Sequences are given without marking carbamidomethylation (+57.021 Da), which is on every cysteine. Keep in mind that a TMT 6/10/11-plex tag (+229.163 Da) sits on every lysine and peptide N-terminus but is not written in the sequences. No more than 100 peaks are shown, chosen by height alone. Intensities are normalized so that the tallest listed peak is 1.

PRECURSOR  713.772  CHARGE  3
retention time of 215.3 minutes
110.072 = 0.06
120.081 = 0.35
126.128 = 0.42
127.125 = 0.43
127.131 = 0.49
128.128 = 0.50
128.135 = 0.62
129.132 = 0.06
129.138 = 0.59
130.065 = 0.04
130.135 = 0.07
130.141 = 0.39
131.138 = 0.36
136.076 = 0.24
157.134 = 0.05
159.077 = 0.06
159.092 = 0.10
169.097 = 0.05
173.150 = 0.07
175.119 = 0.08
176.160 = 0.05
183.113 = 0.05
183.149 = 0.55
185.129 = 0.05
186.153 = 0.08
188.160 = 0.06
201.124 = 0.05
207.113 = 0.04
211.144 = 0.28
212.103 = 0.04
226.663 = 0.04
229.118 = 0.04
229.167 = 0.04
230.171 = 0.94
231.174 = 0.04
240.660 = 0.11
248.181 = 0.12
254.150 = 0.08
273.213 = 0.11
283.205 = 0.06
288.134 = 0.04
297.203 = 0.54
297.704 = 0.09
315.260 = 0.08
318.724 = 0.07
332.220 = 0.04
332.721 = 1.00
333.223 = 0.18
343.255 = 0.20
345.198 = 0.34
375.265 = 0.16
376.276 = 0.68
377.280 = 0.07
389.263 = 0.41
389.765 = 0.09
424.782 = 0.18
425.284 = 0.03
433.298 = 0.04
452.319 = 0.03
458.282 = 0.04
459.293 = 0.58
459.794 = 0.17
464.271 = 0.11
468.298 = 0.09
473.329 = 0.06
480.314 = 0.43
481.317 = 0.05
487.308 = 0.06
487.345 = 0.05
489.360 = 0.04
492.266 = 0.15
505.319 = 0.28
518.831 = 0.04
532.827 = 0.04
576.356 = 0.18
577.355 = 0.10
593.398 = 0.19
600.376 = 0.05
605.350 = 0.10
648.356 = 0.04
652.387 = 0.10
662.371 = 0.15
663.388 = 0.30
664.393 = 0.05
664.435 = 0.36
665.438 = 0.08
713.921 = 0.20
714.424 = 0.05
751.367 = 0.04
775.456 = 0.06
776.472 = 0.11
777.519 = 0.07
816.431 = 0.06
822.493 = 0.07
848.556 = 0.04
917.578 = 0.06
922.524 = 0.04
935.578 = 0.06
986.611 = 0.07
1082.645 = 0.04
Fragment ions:
110.072 → imm. H
120.081 → imm. F
126.128 → reporter
127.125 → reporter
127.131 → reporter
128.128 → reporter
128.135 → reporter
129.132 → reporter
129.138 → reporter
130.135 → reporter
130.141 → reporter
131.138 → reporter
157.134 → internal LA-CO
159.077 → internal AS
169.097 → internal AP
183.113 → internal IS-H2O
183.149 → internal PI-CO
185.129 → internal LA
201.124 → internal IS
211.144 → internal PI
230.171 → intact tag
231.174 → intact tag M+1
240.660 → b2 2+
297.203 → b3 2+
297.704 → b3 2+ M+1
315.260 → a1
332.721 → b4 2+
333.223 → b4 2+ M+1
343.255 → b1
376.276 → y1
377.280 → y1 M+1
389.263 → b5 2+
389.765 → b5 2+ M+1
424.782 → b6 2+
425.284 → b6 2+ M+1
452.319 → a2
459.293 → b7-H2O 2+
459.794 → b7-H2O 2+ M+1
468.298 → b7 2+
480.314 → b2
481.317 → b2 M+1
487.308 → y2-H2O
505.319 → y2
532.827 → b8-H2O 2+
576.356 → y3
577.355 → y3 M+1
593.398 → b3
663.388 → y4
664.393 → y4 M+1
664.435 → b4
665.438 → b4 M+1
776.472 → y5
777.519 → b5
848.556 → b6
917.578 → b7-H2O
986.611 → y7
Candidates:
* IHLAIASFAPIISAEK [firm, 99%]
Formula: C95[13C]8H169N21[15N]2O25 | Calculated mass: 2138.2869 Da | Intensity explained: 79% | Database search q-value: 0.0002 | Residues whose order the peaks leave open: F8-A9, P10-I11

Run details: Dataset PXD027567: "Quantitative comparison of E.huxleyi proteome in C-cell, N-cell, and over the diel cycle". Sample organism: Emiliania huxleyi. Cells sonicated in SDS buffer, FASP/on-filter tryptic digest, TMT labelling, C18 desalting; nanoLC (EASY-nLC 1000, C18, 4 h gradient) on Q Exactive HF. Proteolysis: trypsin. The instrument in this experiment was Q Exactive HF; ions were fragmented by HCD.